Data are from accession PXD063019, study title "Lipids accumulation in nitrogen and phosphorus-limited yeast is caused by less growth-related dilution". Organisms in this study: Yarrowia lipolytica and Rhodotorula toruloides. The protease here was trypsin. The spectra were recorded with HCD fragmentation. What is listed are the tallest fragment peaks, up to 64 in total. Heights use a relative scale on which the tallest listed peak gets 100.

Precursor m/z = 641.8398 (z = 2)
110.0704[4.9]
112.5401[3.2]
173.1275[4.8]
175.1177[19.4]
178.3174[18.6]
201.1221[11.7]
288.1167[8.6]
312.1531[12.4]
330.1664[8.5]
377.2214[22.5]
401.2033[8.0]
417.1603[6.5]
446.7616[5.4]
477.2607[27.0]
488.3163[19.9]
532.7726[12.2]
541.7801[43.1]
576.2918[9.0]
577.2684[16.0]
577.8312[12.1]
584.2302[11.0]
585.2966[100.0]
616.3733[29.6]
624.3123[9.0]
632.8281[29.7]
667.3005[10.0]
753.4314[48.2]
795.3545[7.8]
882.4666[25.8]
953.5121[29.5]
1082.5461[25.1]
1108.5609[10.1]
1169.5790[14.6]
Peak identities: 175.1177: y(1) +R, 488.3163: y(4) +SII, 616.3733: y(5) +Q, 753.4314: y(6) +H, 377.2214: y(6) 2+, 882.4666: y(7) +E, 953.5121: y(8) +A, 477.2607: y(8) 2+, 1082.5461: y(9) +E, 541.7801: y(9) 2+, 1169.5790: y(10) +S, 585.2966: y(10) 2+, 201.1221: b(2) +IS, 330.1664: b(3) +E, 401.2033: b(4) +A, 667.3005: b(6) +EH, 795.3545: b(7) +Q, 1108.5609: b(10) +SII, 532.7726: y(9)-H2O 2+, 576.2918: y(10)-H2O 2+, 312.1531: b(3)-H2O, 173.1275: a(2), 632.8281: precursor-H2O 2+, 288.1167: int(SEA), 417.1603: int(SEAE), 110.0704: immonium H
Candidates, best first:
1) ISEAEHQSIIR (0.99)
Mods: none
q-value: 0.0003
Observed mass: 1281.665 Da